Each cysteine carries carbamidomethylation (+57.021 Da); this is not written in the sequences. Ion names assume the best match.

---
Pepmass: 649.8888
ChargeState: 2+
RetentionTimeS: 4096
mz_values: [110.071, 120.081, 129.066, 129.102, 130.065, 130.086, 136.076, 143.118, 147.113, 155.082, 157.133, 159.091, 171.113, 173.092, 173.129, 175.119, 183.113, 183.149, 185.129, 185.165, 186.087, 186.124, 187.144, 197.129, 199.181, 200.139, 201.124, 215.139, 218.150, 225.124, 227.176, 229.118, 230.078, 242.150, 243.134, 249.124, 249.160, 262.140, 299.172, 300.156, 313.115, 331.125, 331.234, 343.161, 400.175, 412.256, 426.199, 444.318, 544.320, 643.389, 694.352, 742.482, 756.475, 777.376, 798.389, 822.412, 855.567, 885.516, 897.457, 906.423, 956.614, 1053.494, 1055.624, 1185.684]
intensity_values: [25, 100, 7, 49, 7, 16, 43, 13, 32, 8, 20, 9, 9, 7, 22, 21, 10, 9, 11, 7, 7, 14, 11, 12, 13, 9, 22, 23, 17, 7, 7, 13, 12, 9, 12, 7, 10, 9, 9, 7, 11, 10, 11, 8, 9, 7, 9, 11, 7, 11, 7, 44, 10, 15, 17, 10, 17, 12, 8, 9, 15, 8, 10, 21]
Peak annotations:
mz,ion
129.102,y1-H2O
130.086,y1-NH3
147.113,y1
200.139,y2-H2O
201.124,a2
218.150,y2
229.118,b2
299.172,int LGQ
313.115,int N[+0.9840]NT-H2O
331.125,int N[+0.9840]NT
331.234,y3
343.161,b3
412.256,int LGQI
426.199,b4-H2O
444.318,y4
742.482,y7
855.567,y8
956.614,y9
1185.684,y11
Best match: IN[+0.9840]NTLGQILLAK (prob. 99%)
Mods: deamidation on N2
Calculated monoisotopic mass: 1297.7606 Da
Matched intensity: 35%
Bonds covered: 9 of 11
Neutral mass: 1297.763 Da

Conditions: Enzyme: trypsin. Precursors were fragmented using HCD; instrument: Orbitrap Exploris 480.